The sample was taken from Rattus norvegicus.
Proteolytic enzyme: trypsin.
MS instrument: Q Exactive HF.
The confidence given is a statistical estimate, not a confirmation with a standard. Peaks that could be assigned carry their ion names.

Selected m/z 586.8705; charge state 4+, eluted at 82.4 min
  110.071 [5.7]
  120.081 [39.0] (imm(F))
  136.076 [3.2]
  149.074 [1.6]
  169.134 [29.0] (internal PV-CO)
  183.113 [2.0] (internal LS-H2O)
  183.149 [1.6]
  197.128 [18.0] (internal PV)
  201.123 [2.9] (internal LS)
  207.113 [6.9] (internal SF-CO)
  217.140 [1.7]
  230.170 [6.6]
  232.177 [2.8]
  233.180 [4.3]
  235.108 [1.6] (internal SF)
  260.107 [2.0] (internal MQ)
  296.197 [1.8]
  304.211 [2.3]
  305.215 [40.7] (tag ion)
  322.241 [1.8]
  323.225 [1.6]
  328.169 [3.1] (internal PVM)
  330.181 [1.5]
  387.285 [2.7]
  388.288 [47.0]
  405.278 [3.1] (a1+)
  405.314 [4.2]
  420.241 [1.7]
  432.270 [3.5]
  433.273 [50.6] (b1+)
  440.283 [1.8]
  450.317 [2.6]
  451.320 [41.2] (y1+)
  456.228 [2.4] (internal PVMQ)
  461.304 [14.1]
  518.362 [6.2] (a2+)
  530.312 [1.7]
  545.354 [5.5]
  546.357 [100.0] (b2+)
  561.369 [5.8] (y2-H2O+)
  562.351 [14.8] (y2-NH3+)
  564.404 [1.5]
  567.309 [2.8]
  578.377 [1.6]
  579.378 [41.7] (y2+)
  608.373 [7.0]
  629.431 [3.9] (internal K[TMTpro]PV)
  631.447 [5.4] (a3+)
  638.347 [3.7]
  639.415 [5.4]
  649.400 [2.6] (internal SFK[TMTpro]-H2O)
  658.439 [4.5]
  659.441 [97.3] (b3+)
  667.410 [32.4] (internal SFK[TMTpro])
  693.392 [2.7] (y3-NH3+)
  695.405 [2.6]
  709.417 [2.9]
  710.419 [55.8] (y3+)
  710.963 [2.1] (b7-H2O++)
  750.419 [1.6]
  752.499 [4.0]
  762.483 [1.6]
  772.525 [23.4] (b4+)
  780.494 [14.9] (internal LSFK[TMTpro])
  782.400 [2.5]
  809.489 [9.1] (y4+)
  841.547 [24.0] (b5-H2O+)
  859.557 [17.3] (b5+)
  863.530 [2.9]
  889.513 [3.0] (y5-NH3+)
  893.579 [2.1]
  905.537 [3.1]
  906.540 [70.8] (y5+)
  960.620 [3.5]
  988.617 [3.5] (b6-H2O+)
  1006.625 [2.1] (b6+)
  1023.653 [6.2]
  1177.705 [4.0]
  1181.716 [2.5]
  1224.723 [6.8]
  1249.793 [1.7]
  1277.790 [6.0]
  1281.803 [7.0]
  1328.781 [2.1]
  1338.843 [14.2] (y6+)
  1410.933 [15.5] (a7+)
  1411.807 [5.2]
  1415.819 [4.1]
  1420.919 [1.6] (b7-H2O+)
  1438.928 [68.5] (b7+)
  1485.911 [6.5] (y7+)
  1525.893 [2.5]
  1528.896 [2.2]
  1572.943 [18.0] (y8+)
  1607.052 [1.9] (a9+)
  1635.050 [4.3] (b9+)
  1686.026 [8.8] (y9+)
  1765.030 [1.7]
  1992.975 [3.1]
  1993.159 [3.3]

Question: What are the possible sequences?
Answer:
#1 [TMTpro]-QLLLSFK[TMTpro]PVMQK[TMTpro], probability 0.99

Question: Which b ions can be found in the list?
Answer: b1, b2, b3, b4, b5, b6, b7 and b9.

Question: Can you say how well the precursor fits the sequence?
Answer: Calculated m/z 586.8706 implies an error of -0.2 ppm.

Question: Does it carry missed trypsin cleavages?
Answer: No missed cleavages.

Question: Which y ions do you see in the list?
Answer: y1, y2, y3, y4, y5, y6, y7, y8 and y9.